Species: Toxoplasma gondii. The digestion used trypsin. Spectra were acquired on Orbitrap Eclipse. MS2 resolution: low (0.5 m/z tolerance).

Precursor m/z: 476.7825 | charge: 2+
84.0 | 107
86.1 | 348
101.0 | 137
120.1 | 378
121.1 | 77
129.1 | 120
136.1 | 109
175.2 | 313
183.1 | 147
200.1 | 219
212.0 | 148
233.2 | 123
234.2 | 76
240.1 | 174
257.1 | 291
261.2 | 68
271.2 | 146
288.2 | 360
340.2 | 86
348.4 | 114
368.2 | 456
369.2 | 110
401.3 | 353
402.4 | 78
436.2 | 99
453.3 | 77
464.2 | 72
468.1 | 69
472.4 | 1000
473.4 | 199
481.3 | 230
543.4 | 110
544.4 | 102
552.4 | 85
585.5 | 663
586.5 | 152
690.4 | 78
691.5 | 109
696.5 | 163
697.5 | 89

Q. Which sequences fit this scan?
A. (-17.03)-QGAQLAILR, 0.99

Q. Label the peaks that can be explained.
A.
- 175.2: y1
- 288.2: y2
- 401.3: y3
- 472.4: y4
- 585.5: y5
- 240.1: b3
- 368.2: b4
- 481.3: b5
- 552.4: b6
- 271.2: y2-NH3
- 696.5: y6-NH3
- 464.2: b5-NH3
- 84.0: a1
- 340.2: a4
- 453.3: a5
- 86.1: immonium L/I
- 369.2: b4 M+1
- 402.4: y3 M+1
- 473.4: y4 M+1
- 586.5: y5 M+1
- 697.5: y6-NH3 M+1

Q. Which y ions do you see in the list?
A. y1, y2, y3, y4 and y5.

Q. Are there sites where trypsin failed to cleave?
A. No missed sites.